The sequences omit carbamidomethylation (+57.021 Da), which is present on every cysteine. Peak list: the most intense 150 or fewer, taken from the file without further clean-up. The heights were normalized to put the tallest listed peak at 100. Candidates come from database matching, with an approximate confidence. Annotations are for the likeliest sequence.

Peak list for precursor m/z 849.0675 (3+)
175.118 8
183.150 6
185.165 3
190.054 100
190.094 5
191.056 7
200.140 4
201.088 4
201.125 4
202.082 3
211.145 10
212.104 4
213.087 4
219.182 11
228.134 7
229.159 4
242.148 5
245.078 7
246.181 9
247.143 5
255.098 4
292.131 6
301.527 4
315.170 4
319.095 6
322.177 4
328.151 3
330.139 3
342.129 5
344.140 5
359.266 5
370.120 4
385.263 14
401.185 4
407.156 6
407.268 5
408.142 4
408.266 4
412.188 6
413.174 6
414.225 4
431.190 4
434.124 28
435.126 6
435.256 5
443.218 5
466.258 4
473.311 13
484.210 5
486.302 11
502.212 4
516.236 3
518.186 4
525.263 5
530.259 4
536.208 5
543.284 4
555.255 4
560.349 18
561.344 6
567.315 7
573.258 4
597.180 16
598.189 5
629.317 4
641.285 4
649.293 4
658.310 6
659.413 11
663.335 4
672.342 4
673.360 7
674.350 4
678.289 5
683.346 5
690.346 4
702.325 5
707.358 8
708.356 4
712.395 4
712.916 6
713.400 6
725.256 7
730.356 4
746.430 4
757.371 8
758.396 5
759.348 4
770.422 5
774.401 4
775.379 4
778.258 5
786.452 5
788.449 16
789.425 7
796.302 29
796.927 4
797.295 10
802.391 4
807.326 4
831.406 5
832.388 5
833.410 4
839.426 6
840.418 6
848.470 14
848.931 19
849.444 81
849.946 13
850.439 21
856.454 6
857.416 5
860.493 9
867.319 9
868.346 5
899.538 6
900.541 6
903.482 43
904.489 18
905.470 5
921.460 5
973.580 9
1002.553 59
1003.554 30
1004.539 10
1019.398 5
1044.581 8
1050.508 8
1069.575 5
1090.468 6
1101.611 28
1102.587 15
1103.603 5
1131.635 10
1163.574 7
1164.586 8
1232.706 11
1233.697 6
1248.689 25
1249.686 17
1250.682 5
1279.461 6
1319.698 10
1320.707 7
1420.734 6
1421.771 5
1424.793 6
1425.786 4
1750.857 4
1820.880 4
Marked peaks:
ion	m/z
y2	246.181
y3	359.266
y4	473.311
y5	560.349
y6	659.413
y7	788.449
y8	903.482
y9	1002.553
y10	1101.611
y11	1248.689
y12	1319.698
b1	190.054
b2	319.095
b3	434.124
b4	597.180
b5	725.256
b7	867.319
y2-NH3	229.159
y15-NH3++	831.406
b2-CH4SO	255.098
b6-H2O	778.258
b11-H2O	1279.461
int. NI-CO	200.140
int. AE	201.088
int. SN	202.082
int. NI	228.134
int. ED	245.078
int. FV	247.143
int. YQ	292.131
int. SNI	315.170
int. DYQ	407.156
int. EDY	408.142
int. VVDE	443.218
b1 13C	191.056
b3 13C	435.126
b4 13C	598.189
y8 13C	904.489
y9 13C	1003.554
y11 13C	1249.686
y11 13C2	1250.682
y12 13C	1320.707
Possible peptides: {"[Acetyl]-M[Oxidation]EDYQAAEETAFVVDEVSNIVK": "very high"}
Mods: acetylation on the N-terminus and oxidation on M1
Chemical formula: C110H169N25O42S
Monoisotopic mass: 2544.1578 Da
Explained intensity: 43%
Backbone bonds with an ion: 17 of 21
Source protein: Dynein light chain Tctex-type 1 (DYNLT1, P63172)
Location: 1-22
Species: Homo sapiens
Neutral mass: 2544.181 Da
Residues the ladder does not order: E8-T10, V21-K22

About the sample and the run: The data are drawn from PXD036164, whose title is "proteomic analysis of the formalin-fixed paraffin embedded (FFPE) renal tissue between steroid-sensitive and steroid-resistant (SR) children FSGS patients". The sample was sourced from Homo sapiens. The sample: material: kidney biopsy, formalin-fixed paraffin-embedded; clinical group: focal segmental glomerulosclerosis (children). Digestion protease: trypsin. MS2 spectra: HCD, acquired on Q Exactive HF.